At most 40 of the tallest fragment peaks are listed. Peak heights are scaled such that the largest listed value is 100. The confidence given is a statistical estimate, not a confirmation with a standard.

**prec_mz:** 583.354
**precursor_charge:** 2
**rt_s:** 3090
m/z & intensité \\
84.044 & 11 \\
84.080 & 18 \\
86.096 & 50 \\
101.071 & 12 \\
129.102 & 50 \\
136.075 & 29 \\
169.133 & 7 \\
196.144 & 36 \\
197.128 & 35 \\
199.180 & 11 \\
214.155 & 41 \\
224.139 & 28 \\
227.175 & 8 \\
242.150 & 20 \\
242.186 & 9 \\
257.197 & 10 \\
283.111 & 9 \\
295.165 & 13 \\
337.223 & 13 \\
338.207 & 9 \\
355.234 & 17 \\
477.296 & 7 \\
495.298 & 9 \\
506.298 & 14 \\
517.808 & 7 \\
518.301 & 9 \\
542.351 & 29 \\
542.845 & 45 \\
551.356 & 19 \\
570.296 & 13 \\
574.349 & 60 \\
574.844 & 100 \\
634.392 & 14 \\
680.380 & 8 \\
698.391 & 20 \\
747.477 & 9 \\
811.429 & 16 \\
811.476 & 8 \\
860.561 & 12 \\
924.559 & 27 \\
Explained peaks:
y2 +YL: 295.165
y4 +KM[+15.9949]: 570.296
y5 +K: 698.391
y6 +L: 811.476
y7 +L: 924.559
b2 +QL: 242.150
b3 +L: 355.234
b8 2+: 517.808
y4-CH4SO: 506.298
y5-CH4SO: 634.392
y6-CH4SO: 747.477
y7-CH4SO: 860.561
b2-H2O: 224.139
b3-H2O: 337.223
b3-NH3: 338.207
a1: 101.071
a2: 214.155
parent-CH4SO 2+: 551.356
parent-H2O 2+: 574.349
parent-NH3 2+: 574.844
LL-CO internal: 199.180
LL internal: 227.175
LK internal: 242.186
KK internal: 257.197
imm Q-NH3: 84.044
imm K-NH3: 84.080
imm L/I: 86.096
imm Y: 136.075
Match: QLLLKKM[+15.9949]YL
P(correct): 99%
Calculated mass: 1164.6941 Da; Share of listed intensity explained: 70%; Bond coverage: 6 of 8; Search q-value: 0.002; Protein: Signal transducer and activator of transcription 1-alpha/beta (STAT1, P42224); Protein's organism: Homo sapiens; Precursor neutral mass: 1164.693 Da; Order not shown by the fragments: Q1-L2, K6-M7

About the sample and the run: The sample analysed here came from Homo sapiens. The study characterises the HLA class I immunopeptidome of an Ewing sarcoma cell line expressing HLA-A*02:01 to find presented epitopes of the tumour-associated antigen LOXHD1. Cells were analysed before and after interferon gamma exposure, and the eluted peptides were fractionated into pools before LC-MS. Sample details: run type: fraction series; strain: SK-N-MC expressing HLA-A*02:01; material: cells; health: Ewing sarcoma; treatment: interferon gamma; dose: 100 IU/mL; time: 24 h; extract: HLA class I peptides (bb7.2 immunoprecipitation); fraction: 7. The experiment did not involve protease digestion of the sample. Precursors were fragmented using HCD; instrument: Orbitrap Fusion.